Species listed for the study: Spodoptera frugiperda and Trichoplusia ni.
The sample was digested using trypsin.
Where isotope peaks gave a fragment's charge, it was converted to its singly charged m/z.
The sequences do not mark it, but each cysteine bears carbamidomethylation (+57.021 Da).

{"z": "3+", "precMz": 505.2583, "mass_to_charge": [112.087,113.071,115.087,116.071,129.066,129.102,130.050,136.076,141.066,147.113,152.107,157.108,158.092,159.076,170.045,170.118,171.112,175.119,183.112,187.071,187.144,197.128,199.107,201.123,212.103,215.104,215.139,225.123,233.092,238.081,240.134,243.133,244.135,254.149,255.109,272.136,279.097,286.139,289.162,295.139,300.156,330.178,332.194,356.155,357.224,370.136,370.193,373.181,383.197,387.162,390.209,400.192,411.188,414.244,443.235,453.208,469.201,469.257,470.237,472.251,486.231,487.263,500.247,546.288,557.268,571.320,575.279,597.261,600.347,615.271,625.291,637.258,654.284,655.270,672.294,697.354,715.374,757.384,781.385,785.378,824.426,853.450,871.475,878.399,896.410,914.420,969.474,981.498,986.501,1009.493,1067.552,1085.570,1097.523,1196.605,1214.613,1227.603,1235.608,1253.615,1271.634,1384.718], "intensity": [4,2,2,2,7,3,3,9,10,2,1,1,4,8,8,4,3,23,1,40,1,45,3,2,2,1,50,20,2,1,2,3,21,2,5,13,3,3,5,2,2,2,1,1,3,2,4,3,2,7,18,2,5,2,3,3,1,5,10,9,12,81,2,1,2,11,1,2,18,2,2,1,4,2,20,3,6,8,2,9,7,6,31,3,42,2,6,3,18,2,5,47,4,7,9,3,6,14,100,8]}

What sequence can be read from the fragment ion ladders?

A neutral mass of 1512.753 Da follows from the precursor at m/z 505.2583 with charge 3+.

For the y series, read from the C-terminus and start from water plus a proton (19.018):
y1 175.119: +156.101 = R
y2 289.162: +114.043 = N
y3 390.209: +101.047 = T
y4 487.263: +97.054 = P
y5 600.347: +113.084 = L/I
y6 715.374: +115.027 = D
y7 871.475: +156.101 = R
y8 986.501: +115.026 = D
y9 1085.570: +99.069 = V
y10 1214.613: +129.043 = E
y11 1271.634: +57.021 = G
y12 1384.718: +113.084 = L/I
Going from the last y ion to the whole peptide (MH+): 129.04 = E

b series read N-terminus first; origin at a proton (1.007):
b2 243.133: +242.126 = a gap (could be E + L/I, or K + N, in either order)
b3 300.156: +57.023 = G
b? 914.420: +614.264 = an unresolved gap

ELGEVDRDIPTNR matches; calculated mass 1512.753 Da. The masses do not tell L from I, so that choice is not read from the ladders.

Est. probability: 99%
Fragment matches: 175.119 is y1, 289.162 is y2, 390.209 is y3, 487.263 is y4, 244.135 is y4^2, 600.347 is y5, 715.374 is y6, 871.475 is y7, 986.501 is y8, 1085.570 is y9, 1214.613 is y10, 1271.634 is y11, 1384.718 is y12, 243.133 is b2, 300.156 is b3, 914.420 is b8, 157.108 is y1-18, 158.092 is y1-17, 272.136 is y2-17, 373.181 is y3-17, 470.237 is y4-17, 969.474 is y8-17, 1067.552 is y9-18, 1196.605 is y10-18, 1253.615 is y11-18, 225.123 is b2-18, 411.188 is b4-18, 781.385 is b7-18, 896.410 is b8-18, 1009.493 is b9-18, 215.139 is a2, 757.384 is parent^2, 159.076 is int(GE-28), 171.112 is int(LG), 187.071 is int(GE), 199.107 is int(PT), 215.104 is int(VD), 286.139 is int(GEV), 387.162 is int(DRD), 486.231 is int(VDRD), 500.247 is int(EVDR), 112.087 is Imm-R-17